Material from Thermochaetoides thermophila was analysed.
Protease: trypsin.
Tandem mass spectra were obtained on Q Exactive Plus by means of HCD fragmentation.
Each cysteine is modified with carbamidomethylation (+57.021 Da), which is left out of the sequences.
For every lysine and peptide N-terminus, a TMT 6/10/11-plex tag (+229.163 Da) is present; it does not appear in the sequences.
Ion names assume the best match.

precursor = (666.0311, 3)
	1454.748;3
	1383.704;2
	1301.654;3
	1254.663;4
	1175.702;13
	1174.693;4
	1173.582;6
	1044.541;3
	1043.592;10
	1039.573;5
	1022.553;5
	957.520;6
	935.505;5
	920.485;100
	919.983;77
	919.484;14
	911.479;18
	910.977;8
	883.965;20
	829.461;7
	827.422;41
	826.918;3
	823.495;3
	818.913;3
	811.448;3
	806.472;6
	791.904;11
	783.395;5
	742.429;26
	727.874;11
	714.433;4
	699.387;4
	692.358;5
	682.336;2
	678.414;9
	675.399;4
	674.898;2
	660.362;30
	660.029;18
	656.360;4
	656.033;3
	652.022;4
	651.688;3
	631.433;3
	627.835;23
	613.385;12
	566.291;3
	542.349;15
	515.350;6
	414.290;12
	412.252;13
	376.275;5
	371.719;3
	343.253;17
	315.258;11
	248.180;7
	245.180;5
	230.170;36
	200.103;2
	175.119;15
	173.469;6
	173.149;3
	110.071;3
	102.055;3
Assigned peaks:
175.12: y1 +R
823.50: y4 +QYK
412.25: y4²⁺
1039.57: y6 +SE
1254.66: y8 +SQ
627.84: y8²⁺
1383.70: y9 +E
692.36: y9²⁺
1454.75: y10 +A
727.87: y10²⁺
791.90: y11²⁺ +Q
827.42: y12²⁺ +A
343.25: b1 +L
414.29: b2 +A
542.35: b3 +Q
613.39: b4 +A
742.43: b5 +E
829.46: b6 +S
957.52: b7 +Q
1044.54: b8 +S
1173.58: b9 +E
1301.65: b10 +Q
515.35: y2-NH3
678.41: y3-NH3
806.47: y4-NH3
935.51: y5-NH3
1022.55: y6-NH3
783.40: y11-NH3²⁺
818.91: y12-NH3²⁺
811.45: b6-H2O
315.26: a1
714.43: a5
660.03: prec-H2O³⁺
660.36: prec-NH3³⁺
200.10: int. AQ
102.06: imm. E
230.17: whole tag
Match: LAQAESQSEQYKR
Confidence: very high
Alternative assignments: nothing close
Mods: only the fixed ones; Elemental formula: C80[13C]8H144N22[15N]2O28; Monoisotopic mass: 1995.0791 Da; Cleavages seen: 11 of 12; Species: Chaetomium thermophilum; Precursor neutral mass: 1995.071 Da; Order not shown by the fragments: Y11-K12